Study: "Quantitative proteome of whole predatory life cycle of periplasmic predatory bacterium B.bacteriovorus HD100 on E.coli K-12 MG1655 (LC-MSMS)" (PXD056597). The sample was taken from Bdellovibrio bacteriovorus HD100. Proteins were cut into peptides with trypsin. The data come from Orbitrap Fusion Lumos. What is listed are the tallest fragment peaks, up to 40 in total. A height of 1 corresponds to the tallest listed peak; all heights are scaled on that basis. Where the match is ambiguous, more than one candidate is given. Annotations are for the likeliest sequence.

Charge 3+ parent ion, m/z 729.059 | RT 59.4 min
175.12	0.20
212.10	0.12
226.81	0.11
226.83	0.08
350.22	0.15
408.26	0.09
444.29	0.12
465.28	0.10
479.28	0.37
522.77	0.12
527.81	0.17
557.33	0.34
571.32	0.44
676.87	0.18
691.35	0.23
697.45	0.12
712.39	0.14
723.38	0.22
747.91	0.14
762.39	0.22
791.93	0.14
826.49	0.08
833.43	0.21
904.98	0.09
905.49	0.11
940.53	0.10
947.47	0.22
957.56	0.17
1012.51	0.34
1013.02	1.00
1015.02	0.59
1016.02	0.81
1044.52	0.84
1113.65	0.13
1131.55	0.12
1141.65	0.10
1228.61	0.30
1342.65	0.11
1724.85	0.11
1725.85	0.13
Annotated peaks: 175.12 [y1], 212.10 [int NP], 479.28 [b5²⁺], 522.77 [y10²⁺], 527.81 [b6²⁺], 571.32 [b7²⁺], 676.87 [b9²⁺], 691.35 [y6], 712.39 [b10²⁺], 723.38 [precursor-NH3³⁺], 747.91 [b11²⁺], 762.39 [y7], 826.49 [b4-NH3], 833.43 [y8], 904.98 [b14²⁺], 905.49 [b14²⁺+i], 940.53 [b5-NH3], 947.47 [y9], 957.56 [b5], 1044.52 [y10], 1113.65 [a7], 1131.55 [y11], 1141.65 [b7], 1228.61 [y12], 1342.65 [y13], 1724.85 [y16], 1725.85 [y16+i]
Best hit: [TMTpro]-RPWVNPSPNAASLNMAR, probability 0.99
Modifications: a TMTpro tag on the N-terminus
Formula: C89[13C]7H154N28[15N]2O26S
Calculated mass: 2184.1547 Da
Explained intensity: 57%
Backbone bonds with an ion: 11 of 16
Protein match: Putative membrane protein (Bd0152, Q6MRD6)
Position in protein: 213-229
Precursor neutral mass: 2184.155 Da
Stretches of unproven order: P2-V4, S12-N14, M15-A16